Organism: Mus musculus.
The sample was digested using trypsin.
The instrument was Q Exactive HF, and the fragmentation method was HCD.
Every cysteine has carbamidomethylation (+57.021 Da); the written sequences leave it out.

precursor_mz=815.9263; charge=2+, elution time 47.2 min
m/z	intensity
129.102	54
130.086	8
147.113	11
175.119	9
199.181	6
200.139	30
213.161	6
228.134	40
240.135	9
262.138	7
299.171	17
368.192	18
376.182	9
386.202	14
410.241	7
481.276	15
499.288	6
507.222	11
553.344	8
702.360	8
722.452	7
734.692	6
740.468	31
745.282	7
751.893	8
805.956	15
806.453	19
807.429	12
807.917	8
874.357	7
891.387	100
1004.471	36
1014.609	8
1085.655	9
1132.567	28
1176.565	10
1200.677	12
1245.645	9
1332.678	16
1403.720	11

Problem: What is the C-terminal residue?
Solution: K, lysine.

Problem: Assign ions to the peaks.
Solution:
891.387 → y_8+
129.102 → y_1-H2O+
228.134 → b_2+
1004.471 → y_9+
740.468 → b_7+
200.139 → a_2+
1132.567 → y_10+
368.192 → b_4-H2O+
299.171 → b_3+
1332.678 → y_12+
481.276 → b_5-H2O+
386.202 → b_4+
147.113 → y_1+
1403.720 → y_13+
507.222 → y_4+
1245.645 → y_11+
376.182 → y_3+
702.360 → y_13++
130.086 → y_1-NH3+
262.138 → y_2+
722.452 → b_7-H2O+
874.357 → y_8-NH3+
499.288 → b_5+

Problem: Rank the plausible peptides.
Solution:
1. NLASLKIPSAEMNDK	very high

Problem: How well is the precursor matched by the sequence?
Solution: The calculated m/z comes out at 815.9271, for an error of -1.0 ppm.

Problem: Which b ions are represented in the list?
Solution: b2, b3, b4, b5 and b7.